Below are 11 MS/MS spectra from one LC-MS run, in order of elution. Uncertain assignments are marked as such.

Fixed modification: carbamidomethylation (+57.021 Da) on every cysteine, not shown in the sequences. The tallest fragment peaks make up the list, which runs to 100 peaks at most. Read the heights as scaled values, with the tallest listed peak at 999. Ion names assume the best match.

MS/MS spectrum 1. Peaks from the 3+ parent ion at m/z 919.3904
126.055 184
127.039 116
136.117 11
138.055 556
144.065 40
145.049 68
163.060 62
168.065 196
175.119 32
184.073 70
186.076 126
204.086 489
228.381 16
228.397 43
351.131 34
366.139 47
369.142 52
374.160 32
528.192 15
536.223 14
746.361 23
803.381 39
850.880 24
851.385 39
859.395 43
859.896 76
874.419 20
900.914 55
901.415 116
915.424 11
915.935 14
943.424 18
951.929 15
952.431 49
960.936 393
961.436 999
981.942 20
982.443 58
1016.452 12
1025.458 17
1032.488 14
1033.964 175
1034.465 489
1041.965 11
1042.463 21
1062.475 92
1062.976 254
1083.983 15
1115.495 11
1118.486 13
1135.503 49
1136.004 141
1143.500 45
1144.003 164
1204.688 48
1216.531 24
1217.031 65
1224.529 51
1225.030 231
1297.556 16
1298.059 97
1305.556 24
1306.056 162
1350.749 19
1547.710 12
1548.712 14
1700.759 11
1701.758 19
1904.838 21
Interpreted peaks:
  175.119 y1
  536.223 y4
  746.361 y6
  803.381 y7
  874.419 y8
  1032.488 y10
  374.160 b3
  138.055 oxonium HexNAc fragment
  144.065 oxonium HexNAc fragment
  168.065 oxonium HexNAc-2H2O
  186.076 oxonium HexNAc-H2O
  204.086 oxonium HexNAc
  366.139 oxonium HexHexNAc
  528.192 oxonium Hex2HexNAc
  859.395 Y0++
  960.936 Y1++
  1033.964 Y1+Fuc++
  1062.475 Y2++
  1135.503 Y2+Fuc++
  1143.500 Y3++
  1224.529 Y4++
  1305.556 Y5++
  859.896 Y0++ isotope
Shortlist:
- GCRPTN(HexNAc2Hex3Fuc1)ASAGPLCSNR (confidence 0.90)

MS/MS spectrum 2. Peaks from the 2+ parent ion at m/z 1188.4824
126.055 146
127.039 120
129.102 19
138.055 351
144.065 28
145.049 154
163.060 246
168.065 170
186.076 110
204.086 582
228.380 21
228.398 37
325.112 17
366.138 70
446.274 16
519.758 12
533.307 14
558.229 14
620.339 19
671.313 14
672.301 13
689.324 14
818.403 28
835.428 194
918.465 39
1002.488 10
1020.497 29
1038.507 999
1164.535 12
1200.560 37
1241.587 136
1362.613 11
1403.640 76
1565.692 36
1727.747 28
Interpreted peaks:
  446.274 y3
  533.307 y4
  620.339 y5
  689.324 b6
  129.102 y1-H2O
  558.229 b5-H2O
  671.313 b6-H2O
  672.301 b6-NH3
  138.055 oxonium HexNAc fragment
  144.065 oxonium HexNAc fragment
  168.065 oxonium HexNAc-2H2O
  186.076 oxonium HexNAc-H2O
  204.086 oxonium HexNAc
  366.138 oxonium HexHexNAc
  519.758 Y1++
  835.428 Y0
  1038.507 Y1
  1241.587 Y2
  1403.640 Y3
  1565.692 Y4
  1727.747 Y5
Shortlist:
- TN(HexNAc2Hex7)SSWLK (confidence 0.90)

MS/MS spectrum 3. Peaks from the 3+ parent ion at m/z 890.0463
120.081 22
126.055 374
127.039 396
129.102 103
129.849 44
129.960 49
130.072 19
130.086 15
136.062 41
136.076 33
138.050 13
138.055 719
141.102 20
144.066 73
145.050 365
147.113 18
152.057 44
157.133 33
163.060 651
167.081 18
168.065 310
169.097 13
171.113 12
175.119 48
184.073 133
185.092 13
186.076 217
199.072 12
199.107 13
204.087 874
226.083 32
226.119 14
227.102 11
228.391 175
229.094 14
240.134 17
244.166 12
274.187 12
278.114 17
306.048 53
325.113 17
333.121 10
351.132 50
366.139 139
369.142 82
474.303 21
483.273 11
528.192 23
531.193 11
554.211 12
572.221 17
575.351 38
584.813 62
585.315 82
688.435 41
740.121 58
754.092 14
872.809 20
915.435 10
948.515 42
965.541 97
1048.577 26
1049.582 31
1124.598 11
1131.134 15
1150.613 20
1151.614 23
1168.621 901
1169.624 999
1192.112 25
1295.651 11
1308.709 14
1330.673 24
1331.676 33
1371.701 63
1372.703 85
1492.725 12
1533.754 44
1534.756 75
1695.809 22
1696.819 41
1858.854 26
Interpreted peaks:
  175.119 y1
  274.187 y2
  474.303 y4
  575.351 y5
  688.435 y6
  278.114 b2
  138.055 oxonium HexNAc fragment
  144.066 oxonium HexNAc fragment
  168.065 oxonium HexNAc-2H2O
  186.076 oxonium HexNAc-H2O
  204.087 oxonium HexNAc
  366.139 oxonium HexHexNAc
  483.273 Y0++
  528.192 oxonium Hex2HexNAc
  584.813 Y1++
  965.541 Y0
  1168.621 Y1
  1371.701 Y2
  1533.754 Y3
  1695.809 Y4
  136.076 imm(Y)
  585.315 Y1++ isotope
  1169.624 Y1 isotope
  1372.703 Y2 isotope
  1534.756 Y3 isotope
  1696.819 Y4 isotope
Shortlist:
- YN(HexNAc2Hex8)ITTVVR (confidence 0.90)

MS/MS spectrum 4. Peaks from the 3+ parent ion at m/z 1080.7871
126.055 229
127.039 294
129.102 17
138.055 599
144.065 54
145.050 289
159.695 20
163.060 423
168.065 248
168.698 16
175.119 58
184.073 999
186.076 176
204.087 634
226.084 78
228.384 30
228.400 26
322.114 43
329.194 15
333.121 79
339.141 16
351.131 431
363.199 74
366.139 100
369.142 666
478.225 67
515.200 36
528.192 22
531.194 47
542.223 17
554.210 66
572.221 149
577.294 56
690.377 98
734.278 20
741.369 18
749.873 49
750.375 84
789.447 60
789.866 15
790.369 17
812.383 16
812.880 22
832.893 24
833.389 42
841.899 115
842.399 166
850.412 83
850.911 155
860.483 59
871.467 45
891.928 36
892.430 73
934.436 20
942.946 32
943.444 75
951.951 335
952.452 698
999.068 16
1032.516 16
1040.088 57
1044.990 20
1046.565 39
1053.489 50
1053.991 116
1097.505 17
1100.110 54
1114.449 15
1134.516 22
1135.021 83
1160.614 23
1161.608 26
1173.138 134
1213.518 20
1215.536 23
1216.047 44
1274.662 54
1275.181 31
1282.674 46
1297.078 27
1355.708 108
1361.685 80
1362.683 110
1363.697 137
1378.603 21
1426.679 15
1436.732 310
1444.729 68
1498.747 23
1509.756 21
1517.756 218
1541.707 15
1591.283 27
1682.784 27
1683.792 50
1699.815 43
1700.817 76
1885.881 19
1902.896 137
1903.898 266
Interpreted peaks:
  175.119 y1
  363.199 y3
  478.225 y4
  577.294 y5
  690.377 y6
  789.447 y7
  860.483 y8
  1046.565 y9
  1160.614 y10
  1361.685 y12
  1498.747 y13
  749.873 y13++
  339.141 b3
  184.073 b2-H2O
  322.114 b3-NH3
  138.055 oxonium HexNAc fragment
  144.065 oxonium HexNAc fragment
  168.065 oxonium HexNAc-2H2O
  186.076 oxonium HexNAc-H2O
  204.087 oxonium HexNAc
  366.139 oxonium HexHexNAc
  528.192 oxonium Hex2HexNAc
  850.412 Y0++
  951.951 Y1++
  1053.489 Y2++
  1134.516 Y3++
  1215.536 Y4++
  1699.815 Y0
  1902.896 Y1
  750.375 y13++ isotope
  850.911 Y0++ isotope
  952.452 Y1++ isotope
  1053.991 Y2++ isotope
  1161.608 y10 isotope
  1216.047 Y4++ isotope
  1362.683 y12 isotope
  1363.697 y12 2nd isotope
  1700.817 Y0 isotope
  1903.898 Y1 isotope
Shortlist:
- SN(HexNAc2Hex7)HSNNWAVLVDTSR (confidence 0.90)

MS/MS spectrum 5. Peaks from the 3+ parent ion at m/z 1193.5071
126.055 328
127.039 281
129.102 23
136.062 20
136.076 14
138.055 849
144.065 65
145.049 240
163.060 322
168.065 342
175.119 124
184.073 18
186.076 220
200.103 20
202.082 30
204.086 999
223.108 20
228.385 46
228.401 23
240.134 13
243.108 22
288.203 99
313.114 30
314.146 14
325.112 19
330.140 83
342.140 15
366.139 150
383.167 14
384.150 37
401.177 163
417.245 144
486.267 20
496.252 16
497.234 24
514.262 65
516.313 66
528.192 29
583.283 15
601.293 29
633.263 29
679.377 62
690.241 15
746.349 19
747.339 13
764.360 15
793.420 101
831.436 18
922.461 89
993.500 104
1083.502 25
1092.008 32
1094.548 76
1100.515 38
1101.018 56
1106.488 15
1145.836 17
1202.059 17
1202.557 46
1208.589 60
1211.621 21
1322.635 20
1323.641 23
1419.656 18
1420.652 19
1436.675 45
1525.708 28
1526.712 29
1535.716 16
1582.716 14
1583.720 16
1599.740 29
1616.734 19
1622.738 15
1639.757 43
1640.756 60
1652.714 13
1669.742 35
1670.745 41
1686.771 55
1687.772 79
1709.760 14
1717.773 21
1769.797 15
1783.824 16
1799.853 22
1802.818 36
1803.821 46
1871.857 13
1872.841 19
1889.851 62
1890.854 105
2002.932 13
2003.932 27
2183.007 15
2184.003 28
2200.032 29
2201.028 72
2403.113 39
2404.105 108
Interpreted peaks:
  175.119 y1
  288.203 y2
  417.245 y3
  516.313 y4
  679.377 y5
  793.420 y6
  922.461 y7
  993.500 y8
  1094.548 y9
  1208.589 y10
  1322.635 y11
  1436.675 y12
  1599.740 y13
  1686.771 y14
  1799.853 y15
  202.082 b2
  330.140 b3
  401.177 b4
  514.262 b5
  601.293 b6
  764.360 b7
  1106.488 b10
  1419.656 y12-NH3
  1582.716 y13-NH3
  1669.742 y14-NH3
  184.073 b2-H2O
  313.114 b3-NH3
  383.167 b4-H2O
  384.150 b4-NH3
  496.252 b5-H2O
  497.234 b5-NH3
  583.283 b6-H2O
  746.349 b7-H2O
  486.267 a5
  138.055 oxonium HexNAc fragment
  144.065 oxonium HexNAc fragment
  168.065 oxonium HexNAc-2H2O
  186.076 oxonium HexNAc-H2O
  204.086 oxonium HexNAc
  366.139 oxonium HexHexNAc
  528.192 oxonium Hex2HexNAc
  1100.515 Y0++
  1202.059 Y1++
  2200.032 Y0
  2403.113 Y1
  200.103 internal QA
  243.108 internal NQ
  314.146 internal NQA
  136.076 imm(Y)
  1101.018 Y0++ isotope
  1202.557 Y1++ isotope
  1323.641 y11 isotope
  1420.652 y12-NH3 isotope
  1583.720 y13-NH3 isotope
  1670.745 y14-NH3 isotope
  1687.772 y14 isotope
  2201.028 Y0 isotope
  2404.105 Y1 isotope
Shortlist:
- SNQALSYNN(HexNAc2Hex6)NTAENYVEIR (confidence 0.90)

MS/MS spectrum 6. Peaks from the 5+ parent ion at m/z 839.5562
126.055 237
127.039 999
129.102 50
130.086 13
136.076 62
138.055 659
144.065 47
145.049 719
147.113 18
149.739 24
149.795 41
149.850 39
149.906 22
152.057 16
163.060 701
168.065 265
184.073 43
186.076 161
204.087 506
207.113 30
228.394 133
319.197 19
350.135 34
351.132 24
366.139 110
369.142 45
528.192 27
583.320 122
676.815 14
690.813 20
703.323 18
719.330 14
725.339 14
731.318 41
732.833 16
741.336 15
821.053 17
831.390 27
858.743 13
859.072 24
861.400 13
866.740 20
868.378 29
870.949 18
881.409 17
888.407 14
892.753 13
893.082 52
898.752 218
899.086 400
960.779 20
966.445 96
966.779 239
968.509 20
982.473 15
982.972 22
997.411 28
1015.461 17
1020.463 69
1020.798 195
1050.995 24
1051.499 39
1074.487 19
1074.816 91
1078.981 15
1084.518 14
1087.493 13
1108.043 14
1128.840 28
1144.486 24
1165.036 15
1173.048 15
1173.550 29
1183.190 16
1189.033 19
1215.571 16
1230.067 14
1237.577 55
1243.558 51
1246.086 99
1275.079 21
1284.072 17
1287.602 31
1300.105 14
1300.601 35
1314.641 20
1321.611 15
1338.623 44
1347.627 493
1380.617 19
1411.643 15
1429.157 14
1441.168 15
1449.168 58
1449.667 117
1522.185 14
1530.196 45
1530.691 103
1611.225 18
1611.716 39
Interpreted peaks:
  147.113 y1
  319.197 y3
  350.135 b3
  731.318 b6
  868.378 b7
  997.411 b8
  1144.486 b9
  1243.558 b10
  1380.617 b11
  690.813 b11++
  741.336 b12++
  129.102 y1-H2O
  130.086 y1-NH3
  207.113 a2
  703.323 a6
  138.055 oxonium HexNAc fragment
  144.065 oxonium HexNAc fragment
  168.065 oxonium HexNAc-2H2O
  186.076 oxonium HexNAc-H2O
  204.087 oxonium HexNAc
  366.139 oxonium HexHexNAc
  528.192 oxonium Hex2HexNAc
  898.752 Y1+++
  966.445 Y2+++
  1020.463 Y3+++
  1074.487 Y4+++
  1246.086 Y0++
  1347.627 Y1++
  1449.168 Y2++
  1530.196 Y3++
  1611.225 Y4++
  136.076 imm(Y)
  899.086 Y1+++ isotope
  966.779 Y2+++ isotope
  1020.798 Y3+++ isotope
  1449.667 Y2++ isotope
  1530.691 Y3++ isotope
  1611.716 Y4++ isotope
Shortlist:
- YADMLHHEFVHTMNGFN(HexNAc2Hex8)KTAK (confidence 0.90)

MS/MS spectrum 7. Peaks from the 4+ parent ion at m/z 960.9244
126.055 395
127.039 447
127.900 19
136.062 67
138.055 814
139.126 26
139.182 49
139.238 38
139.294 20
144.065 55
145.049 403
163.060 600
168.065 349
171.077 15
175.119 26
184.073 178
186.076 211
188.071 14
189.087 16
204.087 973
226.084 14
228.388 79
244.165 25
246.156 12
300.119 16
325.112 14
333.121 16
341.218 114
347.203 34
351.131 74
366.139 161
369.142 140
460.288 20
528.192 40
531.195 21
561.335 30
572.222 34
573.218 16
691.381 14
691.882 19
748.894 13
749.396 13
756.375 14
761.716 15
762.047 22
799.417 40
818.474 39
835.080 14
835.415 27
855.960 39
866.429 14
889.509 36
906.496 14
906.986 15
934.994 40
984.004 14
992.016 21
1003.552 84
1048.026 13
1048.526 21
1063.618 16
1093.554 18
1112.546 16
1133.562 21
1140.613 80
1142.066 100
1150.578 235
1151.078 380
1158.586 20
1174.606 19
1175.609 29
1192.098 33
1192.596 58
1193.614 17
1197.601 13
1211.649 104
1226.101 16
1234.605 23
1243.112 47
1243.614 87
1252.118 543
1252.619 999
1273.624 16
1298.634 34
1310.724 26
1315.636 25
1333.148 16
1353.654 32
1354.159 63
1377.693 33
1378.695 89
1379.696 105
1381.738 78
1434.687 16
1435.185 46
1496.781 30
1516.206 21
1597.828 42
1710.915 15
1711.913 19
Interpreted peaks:
  175.119 y1
  246.156 y2
  347.203 y3
  460.288 y4
  561.335 y5
  818.474 y8
  889.509 y9
  1003.552 y10
  1140.613 y11
  1211.649 y12
  1310.724 y13
  691.381 y14++
  1496.781 y15
  748.894 y15++
  1597.828 y16
  799.417 y16++
  1710.915 y17
  855.960 y17++
  934.994 y19++
  992.016 y20++
  189.087 b2
  1048.026 y21-NH3++
  171.077 b2-H2O
  300.119 b3-H2O
  573.218 b6-NH3
  138.055 oxonium HexNAc fragment
  144.065 oxonium HexNAc fragment
  168.065 oxonium HexNAc-2H2O
  186.076 oxonium HexNAc-H2O
  204.087 oxonium HexNAc
  366.139 oxonium HexHexNAc
  528.192 oxonium Hex2HexNAc
  835.080 Y1+++
  1150.578 Y0++
  1252.118 Y1++
  1353.654 Y2++
  1434.687 Y3++
  691.882 y14++ isotope
  749.396 y15++ isotope
  835.415 Y1+++ isotope
  1048.526 y21-NH3++ isotope
  1151.078 Y0++ isotope
  1252.619 Y1++ isotope
  1354.159 Y2++ isotope
  1435.185 Y3++ isotope
  1711.913 y17 isotope
Shortlist:
- STEN(HexNAc2Hex7)GTLTDAVAHNAGSLTITAR (confidence 0.90)

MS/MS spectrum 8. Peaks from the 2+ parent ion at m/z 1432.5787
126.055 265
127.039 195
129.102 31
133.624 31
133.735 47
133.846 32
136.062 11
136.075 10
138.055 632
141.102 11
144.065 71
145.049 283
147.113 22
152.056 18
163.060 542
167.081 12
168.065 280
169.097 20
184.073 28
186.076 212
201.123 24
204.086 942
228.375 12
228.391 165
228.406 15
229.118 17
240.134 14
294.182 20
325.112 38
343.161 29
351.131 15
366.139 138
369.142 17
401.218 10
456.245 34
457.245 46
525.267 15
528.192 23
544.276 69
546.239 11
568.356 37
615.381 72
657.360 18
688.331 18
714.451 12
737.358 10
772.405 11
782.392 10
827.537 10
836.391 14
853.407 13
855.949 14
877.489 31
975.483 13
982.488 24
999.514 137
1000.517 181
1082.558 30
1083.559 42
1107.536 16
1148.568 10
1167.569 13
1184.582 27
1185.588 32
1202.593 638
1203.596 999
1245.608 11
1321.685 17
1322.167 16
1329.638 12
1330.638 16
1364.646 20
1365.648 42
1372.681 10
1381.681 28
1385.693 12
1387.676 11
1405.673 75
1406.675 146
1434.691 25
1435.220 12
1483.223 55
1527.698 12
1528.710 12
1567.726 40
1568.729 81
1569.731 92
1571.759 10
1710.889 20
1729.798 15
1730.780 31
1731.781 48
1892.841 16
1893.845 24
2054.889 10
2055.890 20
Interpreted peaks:
  147.113 y1
  294.182 y2
  457.245 y3
  544.276 y4
  657.360 y5
  229.118 b2
  343.161 b3
  456.245 b4
  853.407 b7
  129.102 y1-H2O
  525.267 b5-H2O
  688.331 b6-H2O
  201.123 a2
  138.055 oxonium HexNAc fragment
  144.065 oxonium HexNAc fragment
  168.065 oxonium HexNAc-2H2O
  186.076 oxonium HexNAc-H2O
  204.086 oxonium HexNAc
  366.139 oxonium HexHexNAc
  528.192 oxonium Hex2HexNAc
  999.514 Y0
  1202.593 Y1
  1405.673 Y2
  1567.726 Y3
  136.075 imm(Y)
Shortlist:
- DIN(HexNAc2Hex9)LSYFK (confidence 0.90)

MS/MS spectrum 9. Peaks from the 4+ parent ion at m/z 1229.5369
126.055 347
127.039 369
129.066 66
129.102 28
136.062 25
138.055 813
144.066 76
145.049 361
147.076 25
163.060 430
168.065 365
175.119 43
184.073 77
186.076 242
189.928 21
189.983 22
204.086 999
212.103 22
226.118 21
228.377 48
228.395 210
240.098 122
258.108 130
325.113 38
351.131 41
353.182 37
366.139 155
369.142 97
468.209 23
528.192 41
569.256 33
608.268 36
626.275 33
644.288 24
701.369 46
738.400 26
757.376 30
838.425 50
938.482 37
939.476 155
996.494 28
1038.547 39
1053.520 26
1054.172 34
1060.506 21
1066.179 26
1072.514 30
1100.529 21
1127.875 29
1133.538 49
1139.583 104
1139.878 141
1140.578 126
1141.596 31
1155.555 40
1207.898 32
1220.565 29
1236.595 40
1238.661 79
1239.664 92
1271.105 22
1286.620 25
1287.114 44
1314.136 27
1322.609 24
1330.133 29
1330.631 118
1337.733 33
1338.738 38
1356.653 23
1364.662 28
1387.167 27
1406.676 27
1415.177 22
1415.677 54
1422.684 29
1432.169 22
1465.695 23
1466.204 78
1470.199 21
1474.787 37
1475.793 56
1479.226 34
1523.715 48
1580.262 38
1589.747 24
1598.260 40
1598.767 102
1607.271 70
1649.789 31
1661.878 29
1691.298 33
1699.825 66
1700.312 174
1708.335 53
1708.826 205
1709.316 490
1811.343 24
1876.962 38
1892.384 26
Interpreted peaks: no ion series assigned
Shortlist: unassigned

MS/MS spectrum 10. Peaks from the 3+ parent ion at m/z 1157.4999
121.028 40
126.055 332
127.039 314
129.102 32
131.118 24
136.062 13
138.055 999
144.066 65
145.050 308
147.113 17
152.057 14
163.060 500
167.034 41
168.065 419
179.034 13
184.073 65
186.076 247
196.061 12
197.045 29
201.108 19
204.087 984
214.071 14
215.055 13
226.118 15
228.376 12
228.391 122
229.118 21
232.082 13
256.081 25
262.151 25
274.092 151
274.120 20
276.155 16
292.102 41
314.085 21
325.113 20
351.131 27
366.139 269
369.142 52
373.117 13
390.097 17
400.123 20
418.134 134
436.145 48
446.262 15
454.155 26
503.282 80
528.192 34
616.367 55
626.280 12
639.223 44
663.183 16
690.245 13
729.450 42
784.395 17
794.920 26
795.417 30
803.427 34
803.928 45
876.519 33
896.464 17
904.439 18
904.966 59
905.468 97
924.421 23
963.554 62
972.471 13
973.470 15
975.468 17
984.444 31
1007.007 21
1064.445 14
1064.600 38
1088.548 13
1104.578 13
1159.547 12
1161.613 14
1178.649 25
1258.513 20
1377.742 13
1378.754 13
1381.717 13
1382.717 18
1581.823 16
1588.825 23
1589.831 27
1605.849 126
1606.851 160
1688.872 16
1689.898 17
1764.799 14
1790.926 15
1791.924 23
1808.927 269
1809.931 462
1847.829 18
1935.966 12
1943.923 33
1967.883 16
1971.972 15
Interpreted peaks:
  147.113 y1
  276.155 y2
  446.262 y4
  503.282 y5
  616.367 y6
  729.450 y7
  876.519 y8
  963.554 y9
  1064.600 y10
  1178.649 y11
  1377.742 y13
  229.118 b2
  129.102 y1-H2O
  1161.613 y11-NH3
  626.280 b6-NH3
  972.471 b9-H2O
  973.470 b9-NH3
  138.055 oxonium HexNAc fragment
  144.066 oxonium HexNAc fragment
  168.065 oxonium HexNAc-2H2O
  186.076 oxonium HexNAc-H2O
  204.087 oxonium HexNAc
  366.139 oxonium HexHexNAc
  528.192 oxonium Hex2HexNAc
  803.427 Y0++
  904.966 Y1++
  1605.849 Y0
  1808.927 Y1
  803.928 Y0++ isotope
  905.468 Y1++ isotope
  1378.754 y13 isotope
  1606.851 Y0 isotope
  1809.931 Y1 isotope
Shortlist:
- IDAQNTSFLLGGLEK plus an N-glycan near 1865 Da; its composition is open (confidence 0.90)

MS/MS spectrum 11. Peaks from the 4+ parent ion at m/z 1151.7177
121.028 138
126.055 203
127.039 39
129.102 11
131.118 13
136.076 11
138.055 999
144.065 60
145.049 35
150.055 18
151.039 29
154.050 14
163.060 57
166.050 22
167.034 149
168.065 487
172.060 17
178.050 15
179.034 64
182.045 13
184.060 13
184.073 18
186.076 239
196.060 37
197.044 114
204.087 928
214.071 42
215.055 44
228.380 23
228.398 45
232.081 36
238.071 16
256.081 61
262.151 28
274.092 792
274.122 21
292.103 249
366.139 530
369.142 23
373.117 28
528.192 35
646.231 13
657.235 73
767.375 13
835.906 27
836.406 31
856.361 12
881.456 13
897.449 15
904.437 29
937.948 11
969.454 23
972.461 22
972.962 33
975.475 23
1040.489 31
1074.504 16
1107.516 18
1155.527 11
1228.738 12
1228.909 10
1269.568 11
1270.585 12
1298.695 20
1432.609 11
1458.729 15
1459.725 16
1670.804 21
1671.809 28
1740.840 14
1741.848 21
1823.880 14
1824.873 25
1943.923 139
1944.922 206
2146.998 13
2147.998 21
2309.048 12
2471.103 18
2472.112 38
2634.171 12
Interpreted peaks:
  262.151 y2
  274.122 b2
  646.231 b5
  856.361 b7
  969.454 b8
  1040.489 b9
  138.055 oxonium HexNAc fragment
  144.065 oxonium HexNAc fragment
  168.065 oxonium HexNAc-2H2O
  186.076 oxonium HexNAc-H2O
  204.087 oxonium HexNAc
  274.092 oxonium NeuAc-H2O
  292.103 oxonium NeuAc
  366.139 oxonium HexHexNAc
  528.192 oxonium Hex2HexNAc
  657.235 oxonium HexHexNAcNeuAc
  972.461 Y1++
  1740.840 Y0
  1943.923 Y1
  2146.998 Y2
  2309.048 Y3
  2471.103 Y4
  373.117 internal CPD
  972.962 Y1++ isotope
  1741.848 Y0 isotope
  1944.922 Y1 isotope
  2147.998 Y2 isotope
  2472.112 Y4 isotope
Shortlist:
- LCPDCPLLAPLN(HexNAc5Hex6NeuAc3)DSR isolated at M+2 (confidence 0.90)

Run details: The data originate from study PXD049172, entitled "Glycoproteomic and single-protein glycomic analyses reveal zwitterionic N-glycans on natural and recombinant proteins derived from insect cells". The study's record names Spodoptera frugiperda and Trichoplusia ni. Qualitative glycoproteomic survey of the native N-glycoproteome of insect cell lines used for recombinant protein production, looking for non-human glycan features such as phosphorylcholine and glucuronic acid. Whole-cell tryptic digests were enriched for glycopeptides by ion-pairing HILIC, and individual fractions were analysed by LC-MS/MS. These runs are fractions of a single pooled Sf9 sample. Recorded for this sample: strain: Sf9; material: whole cell lysate; medium: IPL-41 medium without additives; time: 4 days; extract: tryptic glycopeptides, IP-HILIC enriched; fraction: IP-HILIC fraction 35. Digestion protease: trypsin. The instrument used was Orbitrap Exploris 480.